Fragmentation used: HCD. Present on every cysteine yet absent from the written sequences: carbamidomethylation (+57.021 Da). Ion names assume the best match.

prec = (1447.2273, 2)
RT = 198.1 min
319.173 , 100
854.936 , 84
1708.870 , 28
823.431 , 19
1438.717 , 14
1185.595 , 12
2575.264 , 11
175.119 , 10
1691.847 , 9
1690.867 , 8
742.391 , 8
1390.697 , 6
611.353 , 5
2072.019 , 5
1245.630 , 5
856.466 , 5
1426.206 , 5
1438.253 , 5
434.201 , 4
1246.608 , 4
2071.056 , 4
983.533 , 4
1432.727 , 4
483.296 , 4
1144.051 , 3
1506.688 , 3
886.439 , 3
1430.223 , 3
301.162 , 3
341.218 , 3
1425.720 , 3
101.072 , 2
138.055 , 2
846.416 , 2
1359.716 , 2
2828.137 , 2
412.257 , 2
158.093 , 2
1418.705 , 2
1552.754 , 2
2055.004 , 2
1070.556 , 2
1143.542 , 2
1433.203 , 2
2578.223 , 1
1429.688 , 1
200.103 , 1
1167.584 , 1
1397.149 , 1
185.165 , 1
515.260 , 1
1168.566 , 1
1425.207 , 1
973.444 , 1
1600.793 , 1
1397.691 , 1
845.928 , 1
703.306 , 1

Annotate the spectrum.
175.119: y1 +R; 319.173: y3 +GS; 434.201: y4 +D; 823.431: y7 +YLI; 1708.870: y15; 854.936: y15++; 1390.697: y25++; 341.218: b3 +LVQ; 412.257: b4 +A; 483.296: b5 +A; 611.353: b6 +Q; 742.391: b7 +M; 983.533: b9 +LQ; 1070.556: b10 +S; 1185.595: b11 +D; 2575.264: b23; 158.093: y1-NH3; 301.162: y3-H2O; 1245.630: y11-NH3; 1690.867: y15-H2O; 1691.847: y15-NH3; 845.928: y15-H2O++; 846.416: y15-NH3++; 1167.584: b11-H2O; 1168.566: b11-NH3; 185.165: a2; 1438.717: parent-NH3++; 200.103: internal QA; 101.072: Imm-Q

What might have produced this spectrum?
#1 LVQAAQMLQSDPYSVPARDYLIDGSR, very strong, 99%

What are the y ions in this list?
y1, y3, y4, y7, y15 and y25.